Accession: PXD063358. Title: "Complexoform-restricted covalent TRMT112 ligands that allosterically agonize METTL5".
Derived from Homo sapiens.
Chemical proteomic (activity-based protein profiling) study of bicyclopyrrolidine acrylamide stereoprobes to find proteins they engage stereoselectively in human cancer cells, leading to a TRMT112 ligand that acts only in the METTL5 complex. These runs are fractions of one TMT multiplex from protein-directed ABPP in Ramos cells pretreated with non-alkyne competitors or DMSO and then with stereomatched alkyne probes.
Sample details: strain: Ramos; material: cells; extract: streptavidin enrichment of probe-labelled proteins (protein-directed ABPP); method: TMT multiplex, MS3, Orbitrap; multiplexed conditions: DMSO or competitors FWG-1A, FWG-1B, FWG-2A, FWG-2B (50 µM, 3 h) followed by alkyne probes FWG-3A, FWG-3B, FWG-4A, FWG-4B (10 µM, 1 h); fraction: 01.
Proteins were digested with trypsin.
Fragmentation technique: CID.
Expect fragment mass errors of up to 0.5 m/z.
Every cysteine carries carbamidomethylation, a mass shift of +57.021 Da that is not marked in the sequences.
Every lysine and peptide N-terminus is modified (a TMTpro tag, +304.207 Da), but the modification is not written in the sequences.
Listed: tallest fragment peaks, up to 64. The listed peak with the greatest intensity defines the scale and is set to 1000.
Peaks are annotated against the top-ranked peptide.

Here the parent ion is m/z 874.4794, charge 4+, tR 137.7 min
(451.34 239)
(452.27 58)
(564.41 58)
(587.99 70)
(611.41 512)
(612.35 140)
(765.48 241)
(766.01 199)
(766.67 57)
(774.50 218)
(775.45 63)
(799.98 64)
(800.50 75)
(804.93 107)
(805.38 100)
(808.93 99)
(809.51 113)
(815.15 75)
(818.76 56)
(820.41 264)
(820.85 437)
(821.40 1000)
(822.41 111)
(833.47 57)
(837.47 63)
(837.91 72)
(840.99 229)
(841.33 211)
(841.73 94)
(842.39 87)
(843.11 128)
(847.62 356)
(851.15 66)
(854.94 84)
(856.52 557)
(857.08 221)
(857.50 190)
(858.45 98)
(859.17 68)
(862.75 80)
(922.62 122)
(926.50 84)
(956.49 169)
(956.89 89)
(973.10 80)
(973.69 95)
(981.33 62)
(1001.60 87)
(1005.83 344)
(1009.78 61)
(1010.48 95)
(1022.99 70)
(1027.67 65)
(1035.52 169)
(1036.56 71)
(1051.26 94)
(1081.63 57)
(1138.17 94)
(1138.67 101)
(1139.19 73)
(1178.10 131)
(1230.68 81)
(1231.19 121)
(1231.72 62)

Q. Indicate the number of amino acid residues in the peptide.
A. The peptide is 22 residues long.

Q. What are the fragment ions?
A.
mz,ion
451.34,y1 +K
611.41,y2 +C
774.50,y3 +Y
1035.52,y5 +CT
587.99,b5 2+
765.48,b8 2+ +EII
922.62,b11 2+ +SIN
973.10,b12 2+ +T
1001.60,b13 2+ +G
1081.63,b14 2+ +C
1138.67,b15 2+ +L
1231.19,b17 2+ +NA
452.27,y1 M+1
612.35,y2 M+1
775.45,y3 M+1
1036.56,y5 M+1

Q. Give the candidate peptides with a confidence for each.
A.
1. KNPLIEIISINTGCLNACTYCK, probability 0.99